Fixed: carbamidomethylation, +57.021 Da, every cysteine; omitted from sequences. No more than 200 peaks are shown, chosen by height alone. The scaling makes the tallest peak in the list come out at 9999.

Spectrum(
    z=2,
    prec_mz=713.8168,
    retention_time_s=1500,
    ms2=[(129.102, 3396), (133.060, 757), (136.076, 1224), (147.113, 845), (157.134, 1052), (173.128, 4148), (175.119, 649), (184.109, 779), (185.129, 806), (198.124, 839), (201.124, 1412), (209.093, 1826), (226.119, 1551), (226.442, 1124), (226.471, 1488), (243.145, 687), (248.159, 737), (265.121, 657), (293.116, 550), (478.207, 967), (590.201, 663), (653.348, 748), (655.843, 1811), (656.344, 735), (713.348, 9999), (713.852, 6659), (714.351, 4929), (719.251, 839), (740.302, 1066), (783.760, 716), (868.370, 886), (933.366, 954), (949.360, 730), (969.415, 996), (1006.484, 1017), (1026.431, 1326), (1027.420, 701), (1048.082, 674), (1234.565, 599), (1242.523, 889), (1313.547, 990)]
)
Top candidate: IADTGTQFDGMDR (confidence 0.99)
Modified residues: none
Chemical formula: C58H91N17O23S
Error: -0.3 ppm
Backbone bonds with an ion: 8 of 12
Precursor neutral mass: 1425.619 Da
Order not shown by the fragments: D3-T4, F8-D9, G10-D12
Fragment assignments: 157.13 a2 | 175.12 y1 | 185.13 b2 | 478.21 y4 | 740.30 y6 | 868.37 y7 | 969.42 y8 | 1026.43 y9 | 1242.52 y11 | 1313.55 y12

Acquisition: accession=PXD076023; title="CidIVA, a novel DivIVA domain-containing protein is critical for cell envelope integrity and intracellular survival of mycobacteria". Conditions of this sample: organism: Mycobacterium smegmatis; material: cell lysate immunoprecipitate; treatment: anti-FLAG pull-down; time: 12 h growth. Digestion protease: trypsin. The mass spectrometer used was orbitrap, with HCD as the fragmentation method.